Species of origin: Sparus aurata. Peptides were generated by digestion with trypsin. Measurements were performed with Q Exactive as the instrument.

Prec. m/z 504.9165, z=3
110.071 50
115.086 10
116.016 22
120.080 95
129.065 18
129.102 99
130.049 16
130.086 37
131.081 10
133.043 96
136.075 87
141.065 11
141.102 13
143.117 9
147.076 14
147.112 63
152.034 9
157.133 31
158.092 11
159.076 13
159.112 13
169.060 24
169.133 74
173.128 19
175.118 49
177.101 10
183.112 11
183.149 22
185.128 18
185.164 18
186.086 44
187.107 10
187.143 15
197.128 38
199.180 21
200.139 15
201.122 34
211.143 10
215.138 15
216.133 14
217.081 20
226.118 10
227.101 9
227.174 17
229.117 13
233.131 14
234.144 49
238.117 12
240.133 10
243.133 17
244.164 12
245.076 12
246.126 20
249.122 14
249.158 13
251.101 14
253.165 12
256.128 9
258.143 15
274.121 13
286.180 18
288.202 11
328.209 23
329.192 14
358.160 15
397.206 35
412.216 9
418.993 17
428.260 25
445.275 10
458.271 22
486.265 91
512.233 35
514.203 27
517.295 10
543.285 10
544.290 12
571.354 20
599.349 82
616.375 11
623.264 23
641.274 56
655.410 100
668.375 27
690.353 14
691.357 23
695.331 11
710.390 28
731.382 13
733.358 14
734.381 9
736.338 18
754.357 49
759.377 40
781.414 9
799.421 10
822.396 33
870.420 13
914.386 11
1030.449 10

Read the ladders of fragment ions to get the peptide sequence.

Precursor m/z 504.9165, charge 3+, neutral mass 1511.728 Da.

Series: y; read from: C-terminus; start: water plus a proton (19.018):
y1 147.112: +128.094 = K
y2 234.144: +87.032 = S
y3 397.206: +163.062 = Y
y4 512.233: +115.027 = D
y5 641.274: +129.041 = E
y6 754.357: +113.083 = L/I
y7 914.386: +160.029 = C(+57.02)
Whole peptide (MH+) minus the last y ion: 598.35 = residues not identified by this step

b series read N-terminus first; origin at a proton (1.007):
b(n) 486.265: +485.258 = residues not identified by this step
b(n) 599.349: +113.084 = L/I
b(n) 759.377: +160.028 = C(+57.02)

So far the sequence reads [485.258]LC(cam)LEDYSK, with masses in place of the unread parts. Mass does not tell L from I, so L stands for either.

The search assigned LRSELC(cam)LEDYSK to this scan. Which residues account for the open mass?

485.258 = LRSE (calculated 485.260)
Calculated mass 1511.729 Da; observed 1511.728 Da.

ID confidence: 99%
Peak assignments:
ion	m/z
y1	147.11
y2	234.14
y3	397.21
y4	512.23
y5	641.27
y6	754.36
y7	914.39
b4	486.27
b5	599.35
b6	759.38
y1-H2O	129.10
y1-NH3	130.09
y2-H2O	216.13
y5-H2O	623.26
b2-NH3	253.17
a4	458.27
a5	571.35
a6	731.38
int(LED)	358.16
immonium C(cam)	133.04
immonium Y	136.08
Likely interfering peptide: GQMFDVGPR (2+, m/z 503.74): y1 175.12, b2 186.09, y3 329.19, y4 428.26, y5 543.29, y6 690.35